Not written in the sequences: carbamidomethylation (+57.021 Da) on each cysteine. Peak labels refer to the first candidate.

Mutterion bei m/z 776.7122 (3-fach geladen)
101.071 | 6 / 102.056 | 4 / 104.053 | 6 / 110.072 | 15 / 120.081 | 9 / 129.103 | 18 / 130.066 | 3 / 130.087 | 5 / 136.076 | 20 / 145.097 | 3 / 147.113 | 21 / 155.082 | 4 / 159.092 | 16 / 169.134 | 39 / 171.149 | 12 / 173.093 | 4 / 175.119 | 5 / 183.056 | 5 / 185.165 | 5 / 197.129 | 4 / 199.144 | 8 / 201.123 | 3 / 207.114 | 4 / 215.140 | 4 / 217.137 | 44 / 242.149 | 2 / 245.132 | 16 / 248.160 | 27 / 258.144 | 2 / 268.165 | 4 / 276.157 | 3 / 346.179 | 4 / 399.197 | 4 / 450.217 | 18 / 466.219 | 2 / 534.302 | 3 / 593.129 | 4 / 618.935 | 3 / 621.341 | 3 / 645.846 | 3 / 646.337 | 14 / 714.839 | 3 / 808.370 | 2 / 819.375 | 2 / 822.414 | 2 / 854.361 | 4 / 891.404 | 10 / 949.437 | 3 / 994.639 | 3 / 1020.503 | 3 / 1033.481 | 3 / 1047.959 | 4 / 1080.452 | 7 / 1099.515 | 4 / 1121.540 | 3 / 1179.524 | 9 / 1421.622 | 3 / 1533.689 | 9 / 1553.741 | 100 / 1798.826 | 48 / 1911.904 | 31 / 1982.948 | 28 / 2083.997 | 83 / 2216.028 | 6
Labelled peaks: Q immonium = 101.071, E immonium = 102.056, M immonium = 104.053, y(1)-18 = 129.103, y(1)-17 = 130.087, Y immonium = 136.076, y(1) = 147.113, internal PV-28 = 169.134, y(3)-18(2+) = 173.093, internal PV = 197.129, internal IT = 215.140, a(2) = 217.137, b(2) = 245.132, y(2) = 248.160, b(3) = 346.179, y(4) = 450.217, y(6) = 646.337, y(15)-17(2+) = 891.404, y(19)-17(2+) = 1099.515, y(15) = 1798.826, y(16) = 1911.904, y(17) = 1982.948, y(18) = 2083.997
Best hit: IMTAITQSYLRDECPVSDTK
Certainty: 90%
Also possible: none close
Mods: only the fixed ones | Chemical formula: C98H162N26O35S2 | Calculated monoisotopic mass: 2327.1137 Da | Precursor mass error: +0.4 ppm | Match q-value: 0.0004 | Protein: Post-transcriptional regulator MKT1L (MKT1L, Q38C92) | Precursor neutral mass: 2327.115 Da

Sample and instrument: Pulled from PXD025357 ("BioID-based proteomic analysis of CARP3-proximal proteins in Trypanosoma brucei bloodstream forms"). Origin (species): Trypanosoma brucei. Sample details: material: cells; time: bloodstream form. Peptides were produced with trypsin as the protease. The instrument in this experiment was Q Exactive. The software merged each recognised isotope cluster into one peak at charge 1.